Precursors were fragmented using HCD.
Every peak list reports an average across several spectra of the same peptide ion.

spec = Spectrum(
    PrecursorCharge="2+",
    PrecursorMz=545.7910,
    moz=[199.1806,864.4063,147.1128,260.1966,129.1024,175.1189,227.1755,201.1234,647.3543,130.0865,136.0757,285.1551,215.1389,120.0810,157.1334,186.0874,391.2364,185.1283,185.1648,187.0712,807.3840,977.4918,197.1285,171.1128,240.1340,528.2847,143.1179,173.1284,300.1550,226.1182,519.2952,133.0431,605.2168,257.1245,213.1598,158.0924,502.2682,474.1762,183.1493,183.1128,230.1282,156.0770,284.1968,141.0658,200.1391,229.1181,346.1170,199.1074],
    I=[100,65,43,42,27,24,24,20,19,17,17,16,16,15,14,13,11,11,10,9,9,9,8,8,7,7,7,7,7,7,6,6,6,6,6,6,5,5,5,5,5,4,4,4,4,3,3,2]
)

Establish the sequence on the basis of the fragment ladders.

Taking the precursor at m/z 545.7910 with its charge of 2+, we get a neutral mass of 1089.567 Da.

y-ion series, C-terminus onward, starting at 19.018 (water plus a proton):
y1 147.1128: +128.0950 = K
y2 260.1966: +113.0838 = L/I
y3 391.2364: +131.0398 = M
y4 519.2952: +128.0588 = Q
y ion 647.3543: +128.0591 = a gap (could be Q, or A + G, in either order)
y ion 807.3840: +160.0297 = a gap (could be C + G, in either order)
y ion 864.4063: +57.0223 = G
y ion 977.4918: +113.0855 = L/I
MH+ minus the last y ion: 113.08 = L/I

b series, N-terminal end first, starting from the mass of a proton (1.007):
b2 227.1755: +226.1682 = a mass that would fit L/I + L/I
b3 284.1968: +57.0213 = G

Putting the steps together: LLG<gap 160.0297><gap 128.0591>QMLK. This is not a full sequence. Any L could be I.

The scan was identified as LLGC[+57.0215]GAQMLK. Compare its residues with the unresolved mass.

C[+57.0215] accounts for the 160.0297 gap (calc. 160.031).
GA accounts for the 128.0591 gap (calc. 128.059).
Whole peptide: calculated 1089.567 Da, measured 1089.567.

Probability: 0.99
Peak identities:
* 129.1024 = y1-H2O
* 130.0865 = y1-NH3
* 133.0431 = imm. C(cam)
* 143.1179 = internal LG-CO
* 147.1128 = y1
* 171.1128 = internal LG
* 199.1806 = a2
* 227.1755 = b2
* 257.1245 = internal GAQ
* 260.1966 = y2
* 284.1968 = b3
* 346.1170 = internal GC[+57.0215]GA
* 391.2364 = y3
* 502.2682 = y4-NH3
* 519.2952 = y4
* 647.3543 = y6
* 807.3840 = y7
* 864.4063 = y8
* 977.4918 = y9